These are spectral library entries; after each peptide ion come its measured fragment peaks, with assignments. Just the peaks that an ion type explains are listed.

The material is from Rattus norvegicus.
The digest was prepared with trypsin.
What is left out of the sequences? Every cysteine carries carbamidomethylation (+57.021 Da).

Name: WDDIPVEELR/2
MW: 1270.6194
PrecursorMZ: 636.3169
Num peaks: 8
159.091 72 W immonium
175.119 21 y1
288.202 22 y2
326.170 10 int. DIP
417.139 24 b3
742.407 100 y6
855.490 15 y7
970.516 12 y8
Match confidence: firm

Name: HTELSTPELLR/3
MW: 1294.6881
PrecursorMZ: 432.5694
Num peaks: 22
110.071 100 H immonium
158.092 12 y1-NH3
175.118 48 y1
199.107 25 int. TP
199.180 37 int. LL-CO
227.102 32 int. PE
227.175 15 int. LL
231.097 12 int. TE
239.113 55 b2
271.175 15 y2-NH3
288.202 15 y2
314.194 26 y5++
340.185 15 int. PEL
350.145 10 b3-H2O
368.155 35 b3
401.286 49 y3
463.228 8 b4-H2O
481.239 14 b4
512.318 11 y4-H2O
530.328 57 y4
550.260 25 b5-H2O
627.380 64 y5
Match confidence: firm